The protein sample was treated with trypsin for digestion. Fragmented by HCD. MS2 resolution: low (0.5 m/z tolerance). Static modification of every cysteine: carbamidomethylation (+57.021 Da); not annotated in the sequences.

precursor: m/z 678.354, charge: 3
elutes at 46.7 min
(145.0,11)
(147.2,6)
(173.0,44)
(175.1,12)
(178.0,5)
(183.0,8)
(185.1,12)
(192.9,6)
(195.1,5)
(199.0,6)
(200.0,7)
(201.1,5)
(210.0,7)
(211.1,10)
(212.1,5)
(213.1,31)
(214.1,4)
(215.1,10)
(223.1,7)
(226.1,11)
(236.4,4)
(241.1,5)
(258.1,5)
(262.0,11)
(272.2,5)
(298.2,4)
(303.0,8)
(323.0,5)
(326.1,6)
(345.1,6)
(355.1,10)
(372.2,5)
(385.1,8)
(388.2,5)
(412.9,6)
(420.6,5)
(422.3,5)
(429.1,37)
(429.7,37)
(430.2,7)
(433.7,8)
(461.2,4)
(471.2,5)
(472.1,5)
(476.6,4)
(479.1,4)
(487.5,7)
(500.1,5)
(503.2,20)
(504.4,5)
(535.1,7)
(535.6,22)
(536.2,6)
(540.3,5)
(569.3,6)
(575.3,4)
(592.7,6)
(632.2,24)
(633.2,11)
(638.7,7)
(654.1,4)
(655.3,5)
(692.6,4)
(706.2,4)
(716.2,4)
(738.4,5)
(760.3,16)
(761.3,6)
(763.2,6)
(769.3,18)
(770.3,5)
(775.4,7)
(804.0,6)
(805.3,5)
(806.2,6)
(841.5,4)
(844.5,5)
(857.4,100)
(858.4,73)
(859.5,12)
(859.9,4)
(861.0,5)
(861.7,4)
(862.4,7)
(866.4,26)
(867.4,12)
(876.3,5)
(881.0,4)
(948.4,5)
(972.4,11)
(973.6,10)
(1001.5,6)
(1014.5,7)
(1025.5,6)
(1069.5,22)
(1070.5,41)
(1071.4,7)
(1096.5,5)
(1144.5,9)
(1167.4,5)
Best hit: RGSTGPRGPPGFPGTPGQPGR, probability 0.95
Modified residues: none
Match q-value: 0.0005
Order not shown by the fragments: R1-P10, G11-P16, G17-G20
Explained peaks:
175.1	y1
215.1	y2-NH3
433.7	b9++ or y9++
535.6	y11++
760.3	b16++
769.3	y8 or b8
866.4	y9 or b9
1070.5	y11
1071.4	y11 iso1